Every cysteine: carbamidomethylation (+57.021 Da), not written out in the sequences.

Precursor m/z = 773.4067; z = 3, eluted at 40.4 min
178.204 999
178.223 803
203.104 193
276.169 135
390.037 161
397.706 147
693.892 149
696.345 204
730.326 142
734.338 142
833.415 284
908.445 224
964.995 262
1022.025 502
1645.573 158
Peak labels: 276.169 -> b2, 696.345 -> y6, 833.415 -> y7, 908.445 -> y16++, 964.995 -> y17++, 1022.025 -> b18++
Sequence: FKNLASRPYSLHAHGLSYEK, probability 0.90
Modifications: none; Theoretical neutral mass: 2317.1967 Da; Error: +0.7 ppm; Share of listed intensity explained: 36%; Bond coverage: 6 of 19; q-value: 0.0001; Precursor neutral mass: 2317.198 Da

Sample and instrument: The sample was taken from Macaca mulatta. Sample conditions: material: depleted plasma; health: cortical injury of primary motor cortex; time: 14 days after injury (before second infusion). Enzymatic digestion was performed using trypsin. Precursors were fragmented using HCD; instrument: Orbitrap Fusion Lumos.